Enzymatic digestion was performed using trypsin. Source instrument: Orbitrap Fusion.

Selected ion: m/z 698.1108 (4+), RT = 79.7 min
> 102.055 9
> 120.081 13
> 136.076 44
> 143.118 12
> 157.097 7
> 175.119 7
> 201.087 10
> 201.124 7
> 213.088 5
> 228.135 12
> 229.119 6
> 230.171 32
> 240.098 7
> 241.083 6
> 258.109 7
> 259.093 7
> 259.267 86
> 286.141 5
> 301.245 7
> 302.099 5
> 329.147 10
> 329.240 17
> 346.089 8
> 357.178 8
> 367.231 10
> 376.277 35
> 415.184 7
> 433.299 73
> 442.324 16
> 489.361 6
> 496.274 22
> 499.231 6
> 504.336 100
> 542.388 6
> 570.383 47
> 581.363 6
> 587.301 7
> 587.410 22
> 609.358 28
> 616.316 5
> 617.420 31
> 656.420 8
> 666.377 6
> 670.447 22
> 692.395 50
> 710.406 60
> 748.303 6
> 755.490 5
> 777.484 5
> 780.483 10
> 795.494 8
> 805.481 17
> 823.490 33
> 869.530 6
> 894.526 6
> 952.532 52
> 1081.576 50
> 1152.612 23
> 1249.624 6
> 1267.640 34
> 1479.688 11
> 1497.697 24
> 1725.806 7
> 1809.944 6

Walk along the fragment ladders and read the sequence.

Converting the precursor at m/z 698.1108 (4+) to neutral mass gives 2788.414 Da.

y-ion ladder, read starting at the C-terminus, from H2O plus a proton (19.018):
y1 376.277: +357.259 = K(+229.16)
y2 433.299: +57.022 = G
y3 504.336: +71.037 = A
y4 617.420: +113.084 = L/I
y5 780.483: +163.063 = Y
y6 894.526: +114.043 = N
Going from the last y ion to the whole peptide (MH+): 1894.90 = a gap (residues unknown)

b ions read from the N-terminal end; the starting point is a proton (1.007):
b1 367.231: +366.224 = H with the terminal +229.16
b2 496.274: +129.043 = E
b3 609.358: +113.084 = L/I
b4 710.406: +101.048 = T
b5 823.490: +113.084 = L/I
b6 952.532: +129.042 = E
b7 1081.576: +129.044 = E
b8 1152.612: +71.036 = A
b9 1267.640: +115.028 = D
b11 1497.697: +230.057 = tentatively D + D
b13 1725.806: +228.109 = a gap, perhaps D + L/I, or E + V, or M + P

Between the cleavages of b 1725.806 and y 894.526, by the precursor mass: 170.10 = a gap, perhaps A + V, or G + L/I

The steps fix (tmt)-HELTLEEAD(230.057 Da)(228.109 Da)(170.10 Da)NYLAGK(tmt), where a mass stands for residues that they leave open. L = Leu or Ile.

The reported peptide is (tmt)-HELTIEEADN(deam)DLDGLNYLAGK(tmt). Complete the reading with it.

230.057: N(deam)D, 230.054 by calculation
228.109: LD, 228.111 by calculation
170.10: GL, 170.106 by calculation
Total: 2788.417 Da calculated, 2788.414 Da from the precursor.

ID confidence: probable, 95%
Peak identities: y_1 376.277; y_2 433.299; y_3 504.336; y_4 617.420; y_5 780.483; y_6 894.526; b_1 367.231; b_2 496.274; b_3 609.358; b_4 710.406; b_5 823.490; b_6 952.532; b_7 1081.576; b_8 1152.612; b_9 1267.640; b_11 1497.697; b_13 1725.806; b_4-18 692.395; b_5-18 805.481; b_9-18 1249.624; b_11-18 1479.688; a_3 581.363; a_5 795.494; internal EA 201.087; internal DL-28 201.124; internal LN 228.135; internal DL 229.119; internal EE-18 241.083; internal EE 259.093; internal LDG 286.141; internal ADN(deam) 302.099; internal DN(deam)D 346.089; E immonium 102.055; Y immonium 136.076; tag ion 230.171